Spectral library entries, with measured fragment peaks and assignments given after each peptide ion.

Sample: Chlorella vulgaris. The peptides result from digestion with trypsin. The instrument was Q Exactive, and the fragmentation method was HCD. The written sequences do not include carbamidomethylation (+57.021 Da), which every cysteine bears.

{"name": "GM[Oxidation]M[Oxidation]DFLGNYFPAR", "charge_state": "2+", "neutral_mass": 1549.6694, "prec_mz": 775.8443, "ions": [[101.071,39],[102.055,25],[112.051,17],[115.087,24],[116.070,9],[120.081,84,"imm. F"],[124.039,25],[129.065,7],[129.102,49],[130.050,9],[130.065,7],[130.086,10],[136.064,6],[136.076,93,"imm. Y"],[141.066,7,"b2-CH4SO"],[141.102,6],[143.118,40],[147.077,7],[147.113,26],[155.082,6],[157.097,8],[157.133,7],[159.077,10],[167.081,8],[169.097,29],[171.112,10],[173.092,6],[175.119,45,"y1"],[181.097,18],[184.074,18],[185.092,10],[186.087,7],[186.123,6],[187.070,7],[187.107,8],[187.144,7],[199.107,9],[200.103,10],[200.139,9],[201.086,9],[201.123,18],[205.064,21,"b2"],[213.086,9],[215.140,6],[216.098,9],[226.118,6],[227.103,7],[228.133,7],[229.118,7],[230.113,9],[233.128,7],[244.092,8],[251.068,51],[260.195,6],[263.070,17],[270.108,6],[271.137,7],[279.134,100],[287.136,8],[304.162,6],[326.178,7,"y3-NH3"],[339.166,8],[343.207,62,"y3"],[357.177,10],[368.197,6],[410.138,8,"int(M[Oxidation]DF)"],[437.218,6],[440.213,10],[442.200,7],[460.219,6],[490.277,21,"y4"],[524.249,6],[569.261,6],[572.275,6],[587.312,6],[606.243,6],[614.249,7],[615.267,10],[621.292,8],[650.284,7],[650.772,6],[653.335,8,"y5"],[654.350,6],[669.392,20],[694.265,10],[695.286,9],[695.787,10],[696.289,36],[729.341,7],[767.309,6],[768.310,22],[820.374,7],[824.403,68,"y7"],[890.453,6],[931.434,7],[937.493,39,"y8"],[1084.548,18,"y9"],[1085.525,6],[1199.568,20,"y10"],[1282.608,9]]}
P(correct): 99%

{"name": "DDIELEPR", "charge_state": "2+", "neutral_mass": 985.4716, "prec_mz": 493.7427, "ions": [[101.071,11],[102.055,6,"imm. E"],[110.071,4],[112.051,4],[112.087,2,"imm. R-NH3"],[115.087,3],[120.081,9],[127.086,6],[128.107,11],[129.066,2],[129.102,36],[130.086,9],[131.118,3],[136.062,4],[136.076,9],[141.102,3],[143.118,3],[145.097,5],[147.113,16],[155.081,8],[155.117,4],[157.097,2],[157.133,3],[158.092,3,"y1-NH3"],[159.076,3],[169.097,2],[173.092,6],[173.128,31],[175.119,14,"y1"],[183.076,4],[183.113,17],[183.149,6],[185.056,8],[185.164,3],[186.124,3],[187.144,2],[197.128,5],[200.103,10],[200.139,4],[201.123,30],[203.066,6,"a2"],[204.134,8],[211.144,3],[215.139,10],[218.150,1],[225.124,2],[226.118,1],[231.061,10,"b2"],[242.150,7],[243.134,8],[244.166,5],[251.067,5],[254.150,5],[255.145,9,"y2-NH3"],[260.196,3],[266.077,3],[268.165,4],[272.171,33,"y2"],[280.138,7],[298.139,3],[301.150,4],[310.212,2],[317.217,4],[325.188,4],[343.199,2],[344.145,3,"b3"],[347.715,1],[354.176,3],[374.239,3],[401.214,4,"y3"],[405.167,4],[414.172,100],[420.762,5],[446.201,7],[453.285,5],[471.292,37],[474.194,5],[514.299,18,"y4"],[519.313,3],[543.325,3],[564.236,2],[577.276,15],[584.378,10],[589.317,4],[618.381,4],[625.330,5,"y5-H2O"],[634.312,4],[643.340,29,"y5"],[695.407,5],[710.315,3],[712.432,3],[747.398,7],[756.423,6,"y6"],[770.368,1],[771.426,3],[783.470,9],[786.464,3],[828.511,5],[872.480,1],[884.518,4]]}
P(correct): 99%

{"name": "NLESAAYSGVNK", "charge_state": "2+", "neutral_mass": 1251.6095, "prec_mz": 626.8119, "ions": [[102.055,9,"imm. E"],[113.945,2],[127.086,2],[129.102,12,"y1-H2O"],[130.086,2,"y1-NH3"],[136.075,7,"imm. Y"],[138.091,3],[141.102,7],[147.113,4,"y1"],[155.118,15],[159.076,2,"int(SA)"],[169.097,1],[183.113,20],[190.053,3],[199.071,3,"int(ES-H2O)"],[200.139,100,"a2"],[201.123,2],[207.113,2,"int(AY-CO)"],[209.091,2],[211.107,13,"b2-NH3"],[215.138,3,"int(LE-CO)"],[217.081,1,"int(ES)"],[226.119,6],[227.102,1],[228.134,39,"b2"],[230.114,3,"int(SAA)"],[235.108,1,"int(AY)"],[243.132,2,"int(LE)"],[244.129,9,"y2-NH3"],[251.103,1,"int(YS)"],[254.150,1],[255.108,1],[261.155,22,"y2"],[270.108,3,"int(ESA-H2O)"],[288.119,2,"int(ESA)"],[290.113,2,"int(YSG-H2O)"],[298.139,8],[308.123,1,"int(YSG)"],[312.156,2],[313.149,2],[315.166,1],[322.139,5,"int(AYS)"],[323.125,2],[339.166,2,"b3-H2O"],[340.150,7,"b3-NH3"],[341.146,5],[356.157,1],[357.177,16,"b3"],[359.153,4,"int(ESAA)"],[360.225,4,"y3"],[361.149,1],[365.181,1],[368.191,1],[375.167,1],[379.199,2],[383.193,2],[393.177,2,"int(SAAY)"],[399.186,2],[407.192,1,"int(YSGV)"],[411.187,2],[417.245,14,"y4"],[426.198,2,"b4-H2O"],[427.186,2,"b4-NH3"],[462.200,2],[478.230,1],[480.209,2],[482.224,1],[487.253,2,"y5-NH3"],[497.238,2,"b5-H2O"],[498.223,1,"b5-NH3"],[501.206,1],[504.209,3],[504.277,21,"y5"],[519.221,1],[522.221,1],[537.231,2],[549.265,2],[574.783,2],[618.296,2,"precursor-NH3 2+"],[648.266,1],[650.315,2,"y6-NH3"],[667.341,16,"y6"],[738.377,19,"y7"],[809.414,10,"y8"],[878.438,2,"y9-H2O"],[879.425,2,"y9-NH3"],[896.446,30,"y9"],[1007.475,6,"y10-H2O"],[1025.488,30,"y10"],[1148.558,4]]}
P(correct): 99%

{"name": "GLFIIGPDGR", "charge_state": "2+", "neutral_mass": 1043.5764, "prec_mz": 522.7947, "ions": [[101.071,2],[102.055,2],[103.054,3],[112.087,1,"imm. R-NH3"],[115.087,1],[120.081,100,"imm. F"],[127.086,2,"int(GP-CO)"],[129.102,4],[130.086,2],[143.118,18,"a2"],[147.113,2],[155.081,2,"int(GP)"],[158.092,3,"y1-NH3"],[171.113,14,"b2"],[175.119,6,"y1"],[183.149,1],[184.073,4],[199.180,4,"int(II-CO)"],[213.086,2,"int(PD)"],[215.114,2,"y2-NH3"],[221.128,2],[222.613,1],[227.102,2],[227.175,1,"int(II)"],[228.134,1],[232.140,42,"y2"],[233.164,21,"int(LF-CO)"],[239.174,2],[245.164,1],[249.123,1],[251.067,3],[261.159,9,"int(LF)"],[270.107,3,"int(GPD)"],[273.159,9],[284.197,3,"int(IIG)"],[318.181,38,"b3"],[327.129,1,"int(GPDG)"],[330.139,2,"y3-NH3"],[356.146,2],[375.203,1],[384.187,1],[386.244,2],[403.271,5,"a4"],[427.191,3,"y4-NH3"],[431.265,6,"b4"],[441.209,2],[444.220,10,"y4"],[460.288,1],[467.189,1],[469.187,1],[469.525,1],[484.214,6,"y5-NH3"],[501.241,57,"y5"],[531.288,2],[580.270,1],[597.301,2,"y6-NH3"],[614.325,59,"y6"],[622.278,2],[727.409,17,"y7"],[874.477,7,"y8"]]}
P(correct): 99%

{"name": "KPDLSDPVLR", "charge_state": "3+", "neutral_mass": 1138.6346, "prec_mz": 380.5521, "ions": [[101.071,11],[102.056,12],[110.072,14],[112.112,3],[115.087,11],[116.071,5],[117.067,3],[120.081,100],[127.087,3],[129.066,3],[129.102,58],[130.087,20],[136.063,4],[136.076,18],[139.088,3],[140.070,3],[141.066,4],[141.103,5],[143.118,27],[144.077,4],[147.113,31],[156.114,10],[157.060,4],[157.109,3,"y1-H2O"],[158.092,16,"y1-NH3"],[166.086,4],[169.134,14],[173.128,5],[175.087,4],[175.119,61,"y1"],[177.102,18],[184.074,22],[185.056,4],[185.092,5],[185.128,4],[185.165,10],[187.107,4],[197.128,18],[200.140,4],[201.123,15],[204.135,3],[205.098,4],[211.088,5],[211.144,5],[213.087,15],[213.159,3],[215.139,3],[218.151,4],[225.085,10],[225.197,10],[226.118,5],[226.155,15,"b2"],[229.118,14],[230.149,3],[231.062,4],[234.091,4],[242.187,3],[242.666,35,"y4 2+"],[244.165,22],[251.045,5],[251.068,14],[257.161,4],[260.197,14],[271.177,6,"y2-NH3"],[282.660,10],[285.620,3],[288.203,64,"y2"],[322.137,13],[323.172,4,"b3-H2O"],[326.173,11,"int(PDL)"],[330.128,27],[341.182,23,"b3"],[342.992,4],[352.166,3],[361.200,3],[364.077,6],[372.146,4],[372.651,4],[387.272,39,"y3"],[410.204,3],[419.153,3],[422.240,4],[423.153,3],[454.267,5,"b4"],[459.171,38],[467.300,3,"y4-NH3"],[478.304,6],[484.325,62,"y4"],[491.234,4],[523.286,16,"b5-H2O"],[541.297,6,"b5"],[553.369,4],[557.250,4],[572.250,4],[584.231,6],[589.347,4],[614.241,5],[638.311,4,"b6-H2O"],[656.323,26,"b6"],[679.983,3]]}
P(correct): 99%